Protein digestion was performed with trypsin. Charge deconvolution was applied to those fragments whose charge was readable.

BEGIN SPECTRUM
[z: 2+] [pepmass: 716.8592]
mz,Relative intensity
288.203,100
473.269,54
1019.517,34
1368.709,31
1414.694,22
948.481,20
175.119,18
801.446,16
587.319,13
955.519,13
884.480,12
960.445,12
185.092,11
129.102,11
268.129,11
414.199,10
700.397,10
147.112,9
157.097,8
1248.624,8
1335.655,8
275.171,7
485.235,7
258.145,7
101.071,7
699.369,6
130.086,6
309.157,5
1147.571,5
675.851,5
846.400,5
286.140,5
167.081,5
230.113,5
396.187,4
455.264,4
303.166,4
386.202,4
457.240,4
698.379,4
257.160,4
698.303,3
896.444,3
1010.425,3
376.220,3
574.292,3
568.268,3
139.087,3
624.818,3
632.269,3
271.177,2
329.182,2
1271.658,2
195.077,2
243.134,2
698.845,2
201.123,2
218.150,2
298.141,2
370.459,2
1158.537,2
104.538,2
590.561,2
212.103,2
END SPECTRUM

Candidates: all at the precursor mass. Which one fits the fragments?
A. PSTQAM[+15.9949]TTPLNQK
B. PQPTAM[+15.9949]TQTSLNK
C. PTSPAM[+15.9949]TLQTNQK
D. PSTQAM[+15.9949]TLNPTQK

PSTQAM[+15.9949]TLNPTQK, choice D.

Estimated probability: 0.99
Marked peaks:
imm. Q 101.07
y1-H2O 129.10
y1-NH3 130.09
y1 147.11
a2 157.10
b2-H2O 167.08
b2 185.09
int(NP) 212.10
int(TQ) 230.11
y2-H2O 257.16
a3 258.15
b3-H2O 268.13
y2 275.17
b3 286.14
int(TLN) 329.18
y3 376.22
a4 386.20
b4-H2O 396.19
b4 414.20
y4-H2O 455.26
a5 457.24
y4 473.27
b5 485.24
b6-CH4SO 568.27
y10++ 574.29
y5 587.32
y11++ 624.82
b6 632.27
y6 700.40
y7 801.45
b8 846.40
y8-CH4SO 884.48
b9-CH4SO 896.44
y8 948.48
y9-CH4SO 955.52
b9 960.45
y9 1019.52
y10 1147.57
b11 1158.54
y11 1248.62
y12-CH4SO 1271.66
y12 1335.66